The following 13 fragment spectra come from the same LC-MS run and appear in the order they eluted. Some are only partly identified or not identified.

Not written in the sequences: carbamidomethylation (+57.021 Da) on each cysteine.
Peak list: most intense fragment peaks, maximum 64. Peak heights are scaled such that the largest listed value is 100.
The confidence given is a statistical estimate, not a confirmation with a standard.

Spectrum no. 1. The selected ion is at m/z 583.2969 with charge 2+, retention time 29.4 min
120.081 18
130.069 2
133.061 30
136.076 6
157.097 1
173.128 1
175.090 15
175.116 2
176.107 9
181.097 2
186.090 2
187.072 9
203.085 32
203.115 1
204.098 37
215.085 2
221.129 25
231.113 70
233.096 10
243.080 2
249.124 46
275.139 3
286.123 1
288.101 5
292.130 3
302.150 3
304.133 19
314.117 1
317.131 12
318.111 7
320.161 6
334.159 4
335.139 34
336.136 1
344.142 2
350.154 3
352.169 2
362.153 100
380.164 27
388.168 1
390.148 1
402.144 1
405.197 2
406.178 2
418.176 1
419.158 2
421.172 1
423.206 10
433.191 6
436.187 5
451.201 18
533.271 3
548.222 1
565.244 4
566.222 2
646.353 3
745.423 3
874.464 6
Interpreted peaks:
mz,ion
533.271,y5
646.353,y6 +L
745.423,y7 +V
874.464,y8 +E
292.130,b2 +YQ
421.172,b3 +E
136.076,Y immonium
Match: YQEVLASEAR (60%)

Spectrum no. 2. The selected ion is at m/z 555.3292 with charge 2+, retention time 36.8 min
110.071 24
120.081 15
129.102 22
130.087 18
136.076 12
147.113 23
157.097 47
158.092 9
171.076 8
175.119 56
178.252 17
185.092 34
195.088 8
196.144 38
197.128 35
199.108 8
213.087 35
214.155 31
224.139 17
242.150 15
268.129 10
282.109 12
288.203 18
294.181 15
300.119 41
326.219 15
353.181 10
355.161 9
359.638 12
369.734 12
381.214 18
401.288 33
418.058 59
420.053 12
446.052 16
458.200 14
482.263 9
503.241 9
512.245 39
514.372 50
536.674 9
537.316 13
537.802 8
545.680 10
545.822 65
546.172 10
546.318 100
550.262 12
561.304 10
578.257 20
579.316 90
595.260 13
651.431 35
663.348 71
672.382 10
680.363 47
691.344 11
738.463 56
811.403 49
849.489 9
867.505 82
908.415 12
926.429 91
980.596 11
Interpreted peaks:
mz,ion
175.119,y1 +R
288.203,y2 +L
401.288,y3 +L
514.372,y4 +L
651.431,y5 +H
326.219,y5²⁺
738.463,y6 +S
369.734,y6²⁺
867.505,y7 +E
980.596,y8 +L
242.150,b2 +QL
158.092,y1-NH3
849.489,y7-H2O
224.139,b2-H2O
353.181,b3-H2O
578.257,b5-NH3
691.344,b6-NH3
214.155,a2
545.822,parent-H2O²⁺
546.318,parent-NH3²⁺
110.071,H immonium
Match: QLESHLLLR via the M+1 peak (99%)
PTMs: none | Molecular formula: C49H85N15O14 | Monoisotopic mass: 1107.6400 Da | Cleavages seen: 8 of 8

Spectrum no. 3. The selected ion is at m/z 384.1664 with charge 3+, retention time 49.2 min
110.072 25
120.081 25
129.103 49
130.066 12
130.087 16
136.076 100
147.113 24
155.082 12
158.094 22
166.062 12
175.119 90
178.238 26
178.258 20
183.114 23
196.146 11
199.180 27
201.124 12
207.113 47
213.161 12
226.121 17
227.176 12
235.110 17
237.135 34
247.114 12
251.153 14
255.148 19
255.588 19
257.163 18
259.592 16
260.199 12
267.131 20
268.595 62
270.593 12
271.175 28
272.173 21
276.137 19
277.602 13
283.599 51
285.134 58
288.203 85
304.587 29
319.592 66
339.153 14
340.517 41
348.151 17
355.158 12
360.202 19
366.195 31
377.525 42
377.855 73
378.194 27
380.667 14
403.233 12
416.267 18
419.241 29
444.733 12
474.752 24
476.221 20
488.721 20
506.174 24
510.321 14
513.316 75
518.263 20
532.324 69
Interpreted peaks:
mz,ion
175.119,y1 +R
288.203,y2 +L
416.267,y3 +Q
513.316,y4 +P
257.163,y4²⁺
488.721,y7²⁺ +FYD(ca)
355.158,y8³⁺ +S
158.094,y1-NH3
271.175,y2-NH3
120.081,F immonium
136.076,Y immonium
Match: SSFYDPQLR plus a calcium ion in place of two protons (+37.947 Da), site not determined (90%)

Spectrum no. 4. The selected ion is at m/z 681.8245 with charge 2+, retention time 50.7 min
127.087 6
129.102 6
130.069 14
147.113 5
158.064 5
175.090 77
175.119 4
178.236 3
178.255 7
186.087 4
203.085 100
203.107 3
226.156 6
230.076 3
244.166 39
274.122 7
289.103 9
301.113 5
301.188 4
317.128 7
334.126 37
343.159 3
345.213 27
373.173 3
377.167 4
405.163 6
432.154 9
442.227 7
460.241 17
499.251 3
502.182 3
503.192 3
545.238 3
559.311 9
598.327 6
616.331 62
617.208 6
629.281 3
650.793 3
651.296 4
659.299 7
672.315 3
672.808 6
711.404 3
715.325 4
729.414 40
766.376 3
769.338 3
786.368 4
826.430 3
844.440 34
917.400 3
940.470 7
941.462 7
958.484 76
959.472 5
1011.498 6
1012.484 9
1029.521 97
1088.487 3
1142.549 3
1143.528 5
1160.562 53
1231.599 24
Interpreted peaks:
mz,ion
147.113,y1 +K
244.166,y2 +P
345.213,y3 +T
460.241,y4 +D
559.311,y5 +V
616.331,y6 +G
729.414,y7 +L
844.440,y8 +D
958.484,y9 +N
1029.521,y10 +A
1160.562,y11 +M
1231.599,y12 +A
203.085,b2 +MA
334.126,b3 +M
405.163,b4 +A
129.102,y1-H2O
226.156,y2-H2O
442.227,y4-H2O
711.404,y7-H2O
826.430,y8-H2O
940.470,y9-H2O
941.462,y9-NH3
1142.549,y11-H2O
1143.528,y11-NH3
502.182,b5-NH3
617.208,b6-NH3
175.090,a2
377.167,a4
186.087,int(AN)
230.076,int(ND)
274.122,int(AMA)
301.113,int(AND)
317.128,int(MAN)
343.159,int(NDL)
373.173,int(GVDT)
432.154,int(MAND)
Match: MAMANDLGVDTPK (99%)
PTMs: none | Molecular formula: C56H95N15O20S2 | Monoisotopic mass: 1361.6319 Da | Precursor error: +1.9 ppm | Cleavages seen: 12 of 12 | Specificity: one end was not made by the enzyme

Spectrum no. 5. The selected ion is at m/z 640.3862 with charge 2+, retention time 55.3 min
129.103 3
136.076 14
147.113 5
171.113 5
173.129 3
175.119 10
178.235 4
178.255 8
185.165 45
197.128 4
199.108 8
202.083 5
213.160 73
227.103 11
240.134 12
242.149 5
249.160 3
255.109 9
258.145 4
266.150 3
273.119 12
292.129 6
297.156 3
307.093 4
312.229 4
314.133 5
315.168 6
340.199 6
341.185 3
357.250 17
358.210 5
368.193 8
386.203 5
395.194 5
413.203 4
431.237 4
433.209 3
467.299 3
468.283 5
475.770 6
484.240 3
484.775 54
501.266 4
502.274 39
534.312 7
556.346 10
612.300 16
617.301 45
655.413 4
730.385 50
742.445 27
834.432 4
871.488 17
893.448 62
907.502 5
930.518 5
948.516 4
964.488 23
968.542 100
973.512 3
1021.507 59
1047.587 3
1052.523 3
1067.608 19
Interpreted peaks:
mz,ion
147.113,y1 +K
357.250,y3 +PL
556.346,y5 +AQ
655.413,y6 +V
742.445,y7 +S
871.488,y8 +E
968.542,y9 +P
484.775,y9²⁺
1067.608,y10 +V
534.312,y10²⁺
213.160,b2 +IV
312.229,b3 +V
129.103,y1-H2O
467.299,y4-H2O
468.283,y4-NH3
475.770,y9-H2O²⁺
185.165,a2
171.113,int(VA)
197.128,int(VP)
199.108,int(PE-CO)
227.103,int(PE)
240.134,int(SVA-H2O)
258.145,int(SVA)
297.156,int(AQP)
314.133,int(PES)
386.203,int(SVAQ)
413.203,int(VPES)
484.240,int(PESVA)
612.300,int(PESVAQ)
Match: IVVPESVAQPLK (99%)
PTMs: none | Molecular formula: C59H102N14O17 | Monoisotopic mass: 1278.7547 Da | Precursor error: +2.4 ppm | Cleavages seen: 8 of 11 | Specificity: one end was not made by the enzyme

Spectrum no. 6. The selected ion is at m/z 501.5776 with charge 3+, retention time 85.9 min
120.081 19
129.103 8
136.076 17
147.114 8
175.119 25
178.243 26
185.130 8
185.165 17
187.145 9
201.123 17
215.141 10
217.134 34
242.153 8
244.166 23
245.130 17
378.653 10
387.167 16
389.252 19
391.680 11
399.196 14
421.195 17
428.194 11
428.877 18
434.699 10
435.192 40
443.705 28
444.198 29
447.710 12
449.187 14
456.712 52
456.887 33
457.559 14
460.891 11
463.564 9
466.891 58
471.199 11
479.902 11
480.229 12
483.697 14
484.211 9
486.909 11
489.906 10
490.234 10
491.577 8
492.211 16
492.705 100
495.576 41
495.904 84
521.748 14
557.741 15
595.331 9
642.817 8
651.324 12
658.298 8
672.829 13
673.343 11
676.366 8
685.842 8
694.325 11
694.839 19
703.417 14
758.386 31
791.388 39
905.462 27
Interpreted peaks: -
Match: not identified

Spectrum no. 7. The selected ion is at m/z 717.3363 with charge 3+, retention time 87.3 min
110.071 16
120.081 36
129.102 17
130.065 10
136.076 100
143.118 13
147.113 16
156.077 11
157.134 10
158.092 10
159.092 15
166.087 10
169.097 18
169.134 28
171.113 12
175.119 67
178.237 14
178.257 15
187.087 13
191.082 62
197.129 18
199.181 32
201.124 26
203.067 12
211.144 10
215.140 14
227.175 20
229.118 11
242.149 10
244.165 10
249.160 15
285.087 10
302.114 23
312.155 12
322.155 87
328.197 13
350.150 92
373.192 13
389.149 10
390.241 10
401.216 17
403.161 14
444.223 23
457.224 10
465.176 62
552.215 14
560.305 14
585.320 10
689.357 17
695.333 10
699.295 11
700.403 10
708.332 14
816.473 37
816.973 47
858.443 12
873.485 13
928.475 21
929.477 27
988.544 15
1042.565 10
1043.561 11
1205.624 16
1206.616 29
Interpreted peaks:
mz,ion
147.113,y1 +K
560.305,y5
689.357,y6 +E
229.118,b2 +EV
457.224,b4 +ID
129.102,y1-H2O
201.124,a2
Match: EVIDLCPTGCMALEDGQLK via the M+1 peak (55%)

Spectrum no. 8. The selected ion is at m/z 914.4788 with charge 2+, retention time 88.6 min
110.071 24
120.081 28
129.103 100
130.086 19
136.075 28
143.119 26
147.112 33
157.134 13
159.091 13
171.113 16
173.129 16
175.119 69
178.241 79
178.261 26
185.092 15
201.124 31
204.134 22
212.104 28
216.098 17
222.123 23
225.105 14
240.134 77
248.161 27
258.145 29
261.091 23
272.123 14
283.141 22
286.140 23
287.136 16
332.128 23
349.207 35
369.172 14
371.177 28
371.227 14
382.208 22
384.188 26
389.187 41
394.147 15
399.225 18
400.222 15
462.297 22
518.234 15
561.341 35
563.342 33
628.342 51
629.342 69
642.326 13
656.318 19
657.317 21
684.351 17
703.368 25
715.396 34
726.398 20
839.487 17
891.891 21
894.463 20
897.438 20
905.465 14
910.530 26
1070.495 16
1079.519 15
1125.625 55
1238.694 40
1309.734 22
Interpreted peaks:
mz,ion
147.112,y1 +K
248.161,y2 +T
349.207,y3 +T
462.297,y4 +L
563.342,y5 +T
726.398,y6 +Y
839.487,y7 +L
910.530,y8 +A
1125.625,y10 +SQ
1238.694,y11 +L
1309.734,y12 +A
258.145,b2 +EK
389.187,b3 +M
518.234,b4 +E
129.103,y1-H2O
130.086,y1-NH3
240.134,b2-H2O
371.177,b3-H2O
684.351,b6-H2O
905.465,parent-NH3²⁺
287.136,int(SQA)
332.128,int(MEA)
400.222,int(ALSQ)
136.075,Y immonium
Match: EKMEALSQALYTLTTK via the M+1 peak (90%)
PTMs: none | Molecular formula: C80H135N19O27S | Monoisotopic mass: 1825.9496 Da | Cleavages seen: 13 of 15 | From protein: Chaperone protein DnaK (dnaK, Q2RKX4) | Location: 557-572 | Organism: Moorella thermoacetica

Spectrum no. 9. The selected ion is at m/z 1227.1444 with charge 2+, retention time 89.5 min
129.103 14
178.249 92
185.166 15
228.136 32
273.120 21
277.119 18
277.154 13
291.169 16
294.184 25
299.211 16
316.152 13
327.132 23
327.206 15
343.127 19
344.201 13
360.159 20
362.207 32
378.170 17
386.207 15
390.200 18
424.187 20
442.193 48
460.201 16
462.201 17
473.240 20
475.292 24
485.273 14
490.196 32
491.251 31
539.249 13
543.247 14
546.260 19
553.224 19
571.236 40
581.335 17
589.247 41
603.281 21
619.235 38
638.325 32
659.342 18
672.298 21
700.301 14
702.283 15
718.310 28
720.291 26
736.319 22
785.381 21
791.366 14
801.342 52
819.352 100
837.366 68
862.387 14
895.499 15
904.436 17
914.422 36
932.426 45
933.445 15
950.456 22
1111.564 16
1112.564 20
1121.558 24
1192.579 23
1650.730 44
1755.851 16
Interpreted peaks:
mz,ion
539.249,y4
1121.558,y10
1192.579,y11 +A
129.103,a2
Match: VGLPANPEVAAAAVAPDGTVLYNDK via the M+1 peak (60%) / IPFFM(ox)GGEHLVSYPLIRAAYR (10%)
Different peptides fit this precursor.

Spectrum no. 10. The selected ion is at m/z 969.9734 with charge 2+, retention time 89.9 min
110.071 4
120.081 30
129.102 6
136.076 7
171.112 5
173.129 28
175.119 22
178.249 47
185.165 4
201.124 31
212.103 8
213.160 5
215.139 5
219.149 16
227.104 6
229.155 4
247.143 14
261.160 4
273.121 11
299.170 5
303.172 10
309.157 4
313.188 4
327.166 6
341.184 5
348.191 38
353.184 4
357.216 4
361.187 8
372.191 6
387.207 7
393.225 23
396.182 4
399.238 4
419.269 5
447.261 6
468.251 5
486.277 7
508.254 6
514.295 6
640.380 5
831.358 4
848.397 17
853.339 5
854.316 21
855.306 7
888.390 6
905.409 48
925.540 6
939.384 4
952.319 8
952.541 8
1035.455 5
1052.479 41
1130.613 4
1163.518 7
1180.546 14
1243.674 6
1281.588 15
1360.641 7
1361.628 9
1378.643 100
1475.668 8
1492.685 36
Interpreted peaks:
mz,ion
175.119,y1 +R
393.225,y3 +FA
508.254,y4 +D
848.397,y7 +PNE
905.409,y8 +G
1052.479,y9 +F
1180.546,y10 +Q
1281.588,y11 +T
1378.643,y12 +P
1492.685,y13 +N
201.124,b2 +SI
348.191,b3 +F
447.261,b4 +V
831.358,y7-NH3
888.390,y8-NH3
1035.455,y9-NH3
1163.518,y10-NH3
1360.641,y12-H2O
1361.628,y12-NH3
1475.668,y13-NH3
173.129,a2
419.269,a4
212.103,int(NP)
219.149,int(FV-CO)
247.143,int(FV)
261.160,int(IF)
309.157,int(PTQ-H2O)
327.166,int(PTQ)
361.187,int(FVN)
120.081,F immonium
Match: SIFVNPTQFGPNEDFAR (99%)
PTMs: none | Molecular formula: C88H127N23O27 | Monoisotopic mass: 1937.9272 Da | Precursor error: +2.6 ppm | Cleavages seen: 12 of 16 | Specificity: one end was not made by the enzyme

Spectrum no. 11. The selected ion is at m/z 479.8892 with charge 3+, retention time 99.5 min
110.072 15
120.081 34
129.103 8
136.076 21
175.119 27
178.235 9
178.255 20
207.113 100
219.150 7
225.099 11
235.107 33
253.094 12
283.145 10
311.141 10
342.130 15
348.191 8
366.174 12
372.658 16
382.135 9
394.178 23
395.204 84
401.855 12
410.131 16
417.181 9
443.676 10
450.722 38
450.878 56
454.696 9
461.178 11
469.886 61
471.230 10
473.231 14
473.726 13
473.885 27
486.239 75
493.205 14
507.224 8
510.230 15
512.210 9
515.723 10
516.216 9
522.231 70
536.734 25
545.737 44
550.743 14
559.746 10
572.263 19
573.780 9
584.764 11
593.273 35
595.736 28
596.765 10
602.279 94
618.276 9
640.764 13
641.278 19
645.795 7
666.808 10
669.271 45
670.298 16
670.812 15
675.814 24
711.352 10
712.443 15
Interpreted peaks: -
Match: no reliable match

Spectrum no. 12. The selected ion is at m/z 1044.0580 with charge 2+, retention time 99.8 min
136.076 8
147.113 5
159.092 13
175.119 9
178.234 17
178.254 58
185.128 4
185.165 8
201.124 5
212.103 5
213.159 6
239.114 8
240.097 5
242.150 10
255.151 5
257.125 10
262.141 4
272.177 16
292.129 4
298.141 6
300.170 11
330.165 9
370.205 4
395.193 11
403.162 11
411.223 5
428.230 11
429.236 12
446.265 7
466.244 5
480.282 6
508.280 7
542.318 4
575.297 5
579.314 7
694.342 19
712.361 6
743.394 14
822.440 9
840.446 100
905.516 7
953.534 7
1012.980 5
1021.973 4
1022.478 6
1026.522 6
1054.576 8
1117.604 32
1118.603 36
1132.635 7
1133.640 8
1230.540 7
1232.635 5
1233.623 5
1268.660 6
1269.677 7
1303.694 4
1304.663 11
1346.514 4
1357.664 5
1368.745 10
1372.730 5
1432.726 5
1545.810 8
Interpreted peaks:
mz,ion
175.119,y1 +R
466.244,y4 +GYA
1118.603,y10
1233.623,y11 +D
1304.663,y12 +A
1432.726,y13 +Q
1545.810,y14 +L
213.159,b2 +LV
429.236,b4 +TD
542.318,b5 +I
411.223,b4-H2O
185.165,a2
136.076,Y immonium
Match: LVTDILQADPDIQ(deam)VVGYAR (45%) / LVTDILQ(deam)ADPDIQVVGYAR (35%)
These differ only in where the modification sits.

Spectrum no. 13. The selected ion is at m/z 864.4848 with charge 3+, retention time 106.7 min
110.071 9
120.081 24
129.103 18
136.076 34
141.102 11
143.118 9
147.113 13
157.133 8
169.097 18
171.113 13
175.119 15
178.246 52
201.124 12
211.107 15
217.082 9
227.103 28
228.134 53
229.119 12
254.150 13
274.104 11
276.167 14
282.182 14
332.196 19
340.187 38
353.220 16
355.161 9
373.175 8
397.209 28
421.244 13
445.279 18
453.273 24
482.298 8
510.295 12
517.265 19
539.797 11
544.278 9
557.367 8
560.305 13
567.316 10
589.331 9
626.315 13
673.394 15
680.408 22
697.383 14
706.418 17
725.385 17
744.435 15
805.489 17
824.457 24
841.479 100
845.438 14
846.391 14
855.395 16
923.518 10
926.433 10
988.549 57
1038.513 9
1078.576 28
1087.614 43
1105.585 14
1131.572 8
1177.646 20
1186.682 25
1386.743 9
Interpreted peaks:
mz,ion
147.113,y1 +K
332.196,y3 +NA
445.279,y4 +I
560.305,y5 +D
673.394,y6 +L
744.435,y7 +A
841.479,y8 +P
421.244,y8²⁺
988.549,y9 +F
1087.614,y10 +V
1186.682,y11 +V
228.134,b2 +VQ
567.316,b5 +PEI
680.408,b6 +L
129.103,y1-H2O
201.124,y2-NH3
824.457,y8-NH3
211.107,b2-NH3
141.102,int(PA-CO)
169.097,int(PA)
217.082,int(SE)
227.103,int(PE)
229.119,int(LD)
254.150,int(PGV)
274.104,int(SEG)
282.182,int(PAL)
340.187,int(PEI)
353.220,int(PGVV)
355.161,int(QPE)
373.175,int(VSEG)
397.209,int(PALD)
453.273,int(PEIL)
510.295,int(PALDI)
120.081,F immonium
Match: VQPEILPGVVSEGVVVFPALDINAK via the M+1 peak (90%)
PTMs: none | Molecular formula: C120H196N28O35 | Monoisotopic mass: 2589.4418 Da | Cleavages seen: 13 of 24 | From protein: DUF4352 domain-containing protein (Moth_0486, Q2RL73) | Location: 221-245 | Organism: Moorella thermoacetica

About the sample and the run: In terms of species, the sample is from Moorella thermoacetica ATCC 39073. The sample: strain: ATCC 39073. Enzyme: trypsin. Tandem mass spectra were obtained on Orbitrap Fusion Lumos by means of HCD fragmentation.